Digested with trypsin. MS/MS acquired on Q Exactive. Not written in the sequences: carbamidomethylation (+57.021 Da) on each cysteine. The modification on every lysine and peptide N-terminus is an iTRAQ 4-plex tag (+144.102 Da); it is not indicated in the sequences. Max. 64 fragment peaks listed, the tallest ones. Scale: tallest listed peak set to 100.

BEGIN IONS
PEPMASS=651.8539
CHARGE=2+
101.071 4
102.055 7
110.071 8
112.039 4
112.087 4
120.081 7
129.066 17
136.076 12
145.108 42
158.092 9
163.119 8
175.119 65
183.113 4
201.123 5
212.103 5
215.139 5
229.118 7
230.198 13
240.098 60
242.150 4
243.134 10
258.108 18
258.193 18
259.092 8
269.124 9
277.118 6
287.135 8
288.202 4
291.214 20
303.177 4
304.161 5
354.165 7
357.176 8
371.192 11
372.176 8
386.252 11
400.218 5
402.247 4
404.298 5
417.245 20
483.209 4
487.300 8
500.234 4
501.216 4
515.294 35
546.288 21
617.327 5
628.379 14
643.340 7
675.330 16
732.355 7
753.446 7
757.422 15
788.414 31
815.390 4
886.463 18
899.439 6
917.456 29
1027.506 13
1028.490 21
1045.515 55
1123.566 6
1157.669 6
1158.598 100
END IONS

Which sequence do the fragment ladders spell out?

Converting the precursor at m/z 651.8539 (2+) to neutral mass gives 1301.693 Da.

y series, read from the C-terminus, beginning at water plus a proton (19.018):
y1 175.119: +156.101 = R
y2 304.161: +129.042 = E
y3 417.245: +113.084 = L/I
y4 546.288: +129.043 = E
y5 675.330: +129.042 = E
y6 788.414: +113.084 = L/I
y7 917.456: +129.042 = E
y8 1045.515: +128.059 = Q
How far from the last y ion to MH+? 257.19 = L/I with the terminal +144.10

Stepping through the b ions from the N-terminus, beginning from a proton (1.007):
b1 258.193: +257.186 = L/I with the terminal +144.10
b2 386.252: +128.059 = Q
b3 515.294: +129.042 = E
b4 628.379: +113.085 = L/I
b5 757.422: +129.043 = E
b6 886.463: +129.041 = E
What is left from the last b ion to MH+ less water: 398.23 = residues not identified by this step

The matching peptide is LQEIEELER; 1301.695 Da is its calculated mass. Telling L from I takes more than these masses.

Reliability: confident, 99%
Labelled peaks: y1 at 175.119 | y2 at 304.161 | y3 at 417.245 | y4 at 546.288 | y5 at 675.330 | y6 at 788.414 | y7 at 917.456 | y8 at 1045.515 | b1 at 258.193 | b2 at 386.252 | b3 at 515.294 | b4 at 628.379 | b5 at 757.422 | b6 at 886.463 | y1-NH3 at 158.092 | y2-NH3 at 287.135 | y3-NH3 at 400.218 | y7-H2O at 899.439 | y8-H2O at 1027.506 | y8-NH3 at 1028.490 | a1 at 230.198 | a3 at 487.300 | precursor-NH3 2+ at 643.340 | internal-EI-CO at 215.139 | internal-QE-H2O at 240.098 | internal-EI at 243.134 | internal-QE at 258.108 | internal-EE at 259.092 | internal-EIE-H2O at 354.165 | internal-QEI at 371.192 | internal-EIE at 372.176 | internal-QEIE at 500.234 | internal-EIEE at 501.216 | Q immonium at 101.071 | E immonium at 102.055 | R-NH3 immonium at 112.087 | tag ion at 145.108